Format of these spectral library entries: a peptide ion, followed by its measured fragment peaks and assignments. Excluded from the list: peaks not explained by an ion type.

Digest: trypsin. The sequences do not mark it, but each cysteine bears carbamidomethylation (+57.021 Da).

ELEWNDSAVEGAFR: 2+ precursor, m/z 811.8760
102.055 15 a1
120.081 14 imm F
159.092 48 imm W
171.112 4 internal-AV
175.119 26 y1
201.123 8 internal-VE-28
215.139 65 a2
225.123 26 b2-18
229.118 4 internal-VE
230.077 4 internal-ND
243.134 31 b2
288.134 6 internal-EW-28
298.119 17 internal-EW-18
301.130 7 internal-WN
316.130 8 internal-EW
322.187 14 y2
354.166 13 b3-18
372.176 23 b3
393.223 6 y3
416.154 5 internal-WND
450.245 39 y4
540.245 7 b4-18
561.277 5 y5-18
579.287 47 y5
678.356 36 y6
749.392 35 y7
836.425 64 y8
933.438 4 y9-18
951.451 60 y9
1047.480 6 y10-18
1048.472 13 y10-17
1065.495 100 y10
1234.551 7 y11-17
1251.574 52 y11
1362.607 4 y12-18
1363.600 4 y12-17
1380.614 21 y12
Conf.: secure